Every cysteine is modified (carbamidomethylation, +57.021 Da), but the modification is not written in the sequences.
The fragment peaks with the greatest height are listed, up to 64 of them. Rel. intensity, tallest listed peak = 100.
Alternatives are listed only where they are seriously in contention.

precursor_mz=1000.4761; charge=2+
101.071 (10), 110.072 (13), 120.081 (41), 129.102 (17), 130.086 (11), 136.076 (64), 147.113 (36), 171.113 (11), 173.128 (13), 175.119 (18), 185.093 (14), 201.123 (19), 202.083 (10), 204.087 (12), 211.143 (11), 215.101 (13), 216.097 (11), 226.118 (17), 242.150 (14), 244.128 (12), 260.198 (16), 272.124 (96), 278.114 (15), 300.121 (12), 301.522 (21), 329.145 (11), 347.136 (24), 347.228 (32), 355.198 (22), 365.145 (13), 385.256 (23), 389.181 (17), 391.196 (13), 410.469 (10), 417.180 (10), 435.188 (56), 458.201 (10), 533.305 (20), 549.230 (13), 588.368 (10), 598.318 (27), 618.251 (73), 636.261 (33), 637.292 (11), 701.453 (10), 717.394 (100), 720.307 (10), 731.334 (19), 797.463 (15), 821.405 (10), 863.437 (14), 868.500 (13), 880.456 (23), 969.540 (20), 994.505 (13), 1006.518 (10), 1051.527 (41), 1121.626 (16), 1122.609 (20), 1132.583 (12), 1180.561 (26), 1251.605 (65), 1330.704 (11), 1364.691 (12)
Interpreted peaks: 147.113 y(1) +K | 260.198 y(2) +L | 347.228 y(3) +S | 533.305 y(4) +W | 717.394 y(6) +PS | 880.456 y(7) +Y | 994.505 y(8) +N | 1051.527 y(9) +G | 1180.561 y(10) +E | 1251.605 y(11) +A | 1364.691 y(12) +I | 272.124 b(2) +(carb)-DL | 435.188 b(3) +Y | 549.230 b(4) +N | 636.261 b(5) +S | 129.102 y(1)-18 | 130.086 y(1)-17 | 863.437 y(7)-17 | 417.180 b(3)-18 | 618.251 b(5)-18 | 731.334 b(6)-18 | 244.128 a(2) | 173.128 internal-SI-28 | 185.093 internal-PS | 201.123 internal-SI | 202.083 internal-NS | 278.114 internal-YN | 347.136 internal-YNS-18 | 365.145 internal-YNS | 391.196 internal-LYN | 458.201 internal-PSWS | 136.076 imm Y
Possible sequences:
1) (carb)-DLYNSIAEGNYPSWSLK (prob. 0.85)
2) something unlisted (prob. 0.15)
Monoisotopic mass: 1998.9323 Da
Share of listed intensity explained: 66%
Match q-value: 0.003
Precursor neutral mass: 1998.938 Da
Residues whose order the peaks leave open: D1-L2, P12-S13

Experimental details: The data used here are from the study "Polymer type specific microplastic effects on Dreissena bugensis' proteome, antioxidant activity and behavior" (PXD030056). The specimen is from Dreissena rostriformis bugensis. Conditions of this sample: material: digestive gland. Peptides were produced with trypsin as the protease. What were the spectra measured on? Q Exactive HF-X.